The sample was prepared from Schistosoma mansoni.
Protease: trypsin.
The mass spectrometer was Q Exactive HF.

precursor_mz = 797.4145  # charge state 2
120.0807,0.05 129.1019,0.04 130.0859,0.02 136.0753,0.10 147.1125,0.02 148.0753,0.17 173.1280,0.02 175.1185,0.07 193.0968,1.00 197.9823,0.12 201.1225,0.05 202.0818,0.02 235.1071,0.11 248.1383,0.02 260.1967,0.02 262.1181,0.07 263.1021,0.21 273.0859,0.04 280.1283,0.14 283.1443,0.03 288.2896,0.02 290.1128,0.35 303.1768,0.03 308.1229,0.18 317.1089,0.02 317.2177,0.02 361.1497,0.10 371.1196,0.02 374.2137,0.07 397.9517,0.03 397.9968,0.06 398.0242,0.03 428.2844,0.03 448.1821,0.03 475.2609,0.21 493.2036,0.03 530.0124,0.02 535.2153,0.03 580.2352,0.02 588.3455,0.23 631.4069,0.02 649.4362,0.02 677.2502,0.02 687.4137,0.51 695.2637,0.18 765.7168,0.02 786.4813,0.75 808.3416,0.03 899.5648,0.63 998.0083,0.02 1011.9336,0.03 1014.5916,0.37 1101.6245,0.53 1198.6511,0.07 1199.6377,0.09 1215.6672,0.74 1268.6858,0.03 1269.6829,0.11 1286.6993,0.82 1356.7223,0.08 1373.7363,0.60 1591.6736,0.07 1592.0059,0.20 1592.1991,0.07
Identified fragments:
ion	m/z
y1 +R	175.1185
y3 +GA	303.1768
y4 +A	374.2137
y5 +T	475.2609
y6 +I	588.3455
y7 +V	687.4137
y8 +V	786.4813
y9 +I	899.5648
y10 +D	1014.5916
y11 +S	1101.6245
y12 +N	1215.6672
y13 +A	1286.6993
y14 +S	1373.7363
b2 +(+57.02)-YS	308.1229
b4 +AN	493.2036
b5 +S	580.2352
b6 +D	695.2637
b7 +I	808.3416
y13-H2O	1268.6858
y13-NH3	1269.6829
b2-H2O	290.1128
b3-H2O	361.1497
b6-H2O	677.2502
a1	193.0968
a2	280.1283
NS internal	202.0818
NSD internal	317.1089
Y immonium	136.0753
Top candidate: (+57.02)-YSANSDIVVITAGAR (high)
Modified residues: carbamidomethylation on the N-terminus
Chemical formula: C68H112N20O24
Calculated mass: 1592.8158 Da
Mass error: -0.9 ppm
Bonds covered: 13 of 14
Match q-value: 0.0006
Residues the ladder does not order: G13-A14